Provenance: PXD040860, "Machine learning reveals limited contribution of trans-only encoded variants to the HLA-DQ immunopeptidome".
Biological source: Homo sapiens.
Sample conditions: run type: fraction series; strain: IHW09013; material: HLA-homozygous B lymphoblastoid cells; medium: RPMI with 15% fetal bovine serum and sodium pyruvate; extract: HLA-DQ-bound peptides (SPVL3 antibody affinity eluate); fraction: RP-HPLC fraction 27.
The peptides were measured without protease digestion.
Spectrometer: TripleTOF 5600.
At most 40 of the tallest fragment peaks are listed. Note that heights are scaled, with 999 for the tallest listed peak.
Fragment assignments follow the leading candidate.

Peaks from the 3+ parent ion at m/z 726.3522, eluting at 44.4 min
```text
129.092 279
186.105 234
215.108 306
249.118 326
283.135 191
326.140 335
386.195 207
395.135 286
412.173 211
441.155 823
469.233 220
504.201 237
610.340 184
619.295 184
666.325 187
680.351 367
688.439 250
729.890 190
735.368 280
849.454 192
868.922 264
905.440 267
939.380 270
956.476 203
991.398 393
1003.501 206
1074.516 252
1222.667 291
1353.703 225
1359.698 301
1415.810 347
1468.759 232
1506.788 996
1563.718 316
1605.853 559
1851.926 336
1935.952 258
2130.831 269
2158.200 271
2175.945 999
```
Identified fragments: 1359.698 = y12 | 680.351 = y12^2 | 1506.788 = y13 +F | 1605.853 = y14 +V | 868.922 = y15^2 +M | 1851.926 = y16 +D | 326.140 = b3 +[Gln->pyro-Glu]-QDV | 441.155 = b4 +D
Call: [Gln->pyro-Glu]-QDVDMVFASFIRKASDVHE
Confidence: 90%
Next best: none found
PTMs: cyclisation to pyroglutamate on the N-terminus
Chemical formula: C96H145N25O31S
Theoretical neutral mass: 2176.0259 Da
Error: +4.1 ppm
Intensity explained: 31%
Cleavages seen: 5 of 18
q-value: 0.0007
Source protein: Pyruvate kinase PKM (PKM, P14618)
Protein positions: 235-253
Protein's organism: Homo sapiens
Observed mass: 2176.035 Da
Residues the ladder does not order: Q1-V3, A8-E19